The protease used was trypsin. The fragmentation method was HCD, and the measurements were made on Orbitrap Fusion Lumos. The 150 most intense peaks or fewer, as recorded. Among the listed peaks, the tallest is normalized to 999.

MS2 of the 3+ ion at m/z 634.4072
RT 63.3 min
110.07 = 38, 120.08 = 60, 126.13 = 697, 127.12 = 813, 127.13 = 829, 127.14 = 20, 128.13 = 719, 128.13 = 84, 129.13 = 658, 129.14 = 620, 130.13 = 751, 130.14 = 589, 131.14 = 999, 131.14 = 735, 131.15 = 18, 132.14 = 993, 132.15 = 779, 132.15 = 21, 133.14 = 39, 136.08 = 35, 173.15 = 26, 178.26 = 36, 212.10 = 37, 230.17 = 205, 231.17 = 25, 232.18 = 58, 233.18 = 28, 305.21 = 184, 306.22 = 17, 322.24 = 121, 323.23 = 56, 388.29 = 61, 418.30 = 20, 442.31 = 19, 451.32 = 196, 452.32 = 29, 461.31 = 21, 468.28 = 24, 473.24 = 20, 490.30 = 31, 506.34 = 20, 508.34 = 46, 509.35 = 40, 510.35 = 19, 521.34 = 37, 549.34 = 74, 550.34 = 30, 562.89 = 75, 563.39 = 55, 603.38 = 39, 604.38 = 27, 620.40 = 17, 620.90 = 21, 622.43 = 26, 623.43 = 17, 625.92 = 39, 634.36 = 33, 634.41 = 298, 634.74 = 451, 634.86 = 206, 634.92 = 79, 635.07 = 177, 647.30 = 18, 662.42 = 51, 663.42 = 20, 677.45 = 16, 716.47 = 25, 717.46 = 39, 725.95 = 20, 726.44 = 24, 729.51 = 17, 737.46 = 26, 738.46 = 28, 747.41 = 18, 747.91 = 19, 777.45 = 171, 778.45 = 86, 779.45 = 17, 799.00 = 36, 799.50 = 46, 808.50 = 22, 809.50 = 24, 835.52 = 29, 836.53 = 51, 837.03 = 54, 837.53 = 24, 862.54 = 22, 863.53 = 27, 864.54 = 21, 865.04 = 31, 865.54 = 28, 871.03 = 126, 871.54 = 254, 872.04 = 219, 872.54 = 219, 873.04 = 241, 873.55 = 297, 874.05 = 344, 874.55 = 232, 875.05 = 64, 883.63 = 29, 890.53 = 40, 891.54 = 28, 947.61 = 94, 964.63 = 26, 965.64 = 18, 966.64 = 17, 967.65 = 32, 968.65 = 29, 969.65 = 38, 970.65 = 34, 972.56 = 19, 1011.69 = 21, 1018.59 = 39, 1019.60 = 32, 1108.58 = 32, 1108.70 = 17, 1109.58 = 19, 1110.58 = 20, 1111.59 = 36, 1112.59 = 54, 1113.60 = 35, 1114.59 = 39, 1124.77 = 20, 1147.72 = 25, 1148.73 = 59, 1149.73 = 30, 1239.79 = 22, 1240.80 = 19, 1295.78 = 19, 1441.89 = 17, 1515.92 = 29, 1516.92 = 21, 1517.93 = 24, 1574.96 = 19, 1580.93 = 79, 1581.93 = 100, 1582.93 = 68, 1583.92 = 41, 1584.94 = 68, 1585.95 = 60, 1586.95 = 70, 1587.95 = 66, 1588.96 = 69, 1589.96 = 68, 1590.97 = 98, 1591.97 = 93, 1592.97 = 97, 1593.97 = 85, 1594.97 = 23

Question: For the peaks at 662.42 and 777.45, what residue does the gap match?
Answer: The interval measures 115.03 and matches aspartate (D), residue mass 115.03.

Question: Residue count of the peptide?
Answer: 8 amino acid residues.

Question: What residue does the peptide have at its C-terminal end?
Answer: Lysine, symbol K.

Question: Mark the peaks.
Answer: 451.32 -> y1 +K[+304.2071]; 883.63 -> y2 +K[+304.2071]; 442.31 -> y2 2+; 1011.69 -> y3 +Q; 506.34 -> y3 2+; 1124.77 -> y4 +I; 562.89 -> y4 2+; 1239.79 -> y5 +D; 620.40 -> y5 2+; 549.34 -> b2 +[+304.2071]-PF; 662.42 -> b3 +L; 777.45 -> b4 +D; 890.53 -> b5 +I; 1018.59 -> b6 +Q; 725.95 -> b7 2+ +K[+304.2071]; 521.34 -> a2; 862.54 -> a5; 634.41 -> parent 3+; 120.08 -> immonium F; 305.21 -> tag ion; 126.13 -> reporter ion; 127.12 -> reporter ion; 127.13 -> reporter ion; 127.14 -> reporter ion; 128.13 -> reporter ion; 128.13 -> reporter ion; 129.13 -> reporter ion; 129.14 -> reporter ion; 130.13 -> reporter ion; 130.14 -> reporter ion; 131.14 -> reporter ion; 131.14 -> reporter ion; 131.15 -> reporter ion; 132.14 -> reporter ion; 132.15 -> reporter ion; 132.15 -> reporter ion; 133.14 -> reporter ion; 306.22 -> tag ion M+1; 452.32 -> y1 M+1; 550.34 -> b2 M+1; 563.39 -> y4 2+ M+1; 620.90 -> y5 2+ M+1; 634.74 -> parent 3+ M+1; 635.07 -> parent 3+ M+2; 663.42 -> b3 M+1; 778.45 -> b4 M+1; 779.45 -> b4 M+2; 891.54 -> b5 M+1; 1019.60 -> b6 M+1; 1240.80 -> y5 M+1

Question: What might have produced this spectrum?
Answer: [+304.2071]-PFLDIQK[+304.2071]K[+304.2071] (very strong, 99%)

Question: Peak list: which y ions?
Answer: y1, y2, y3, y4 and y5.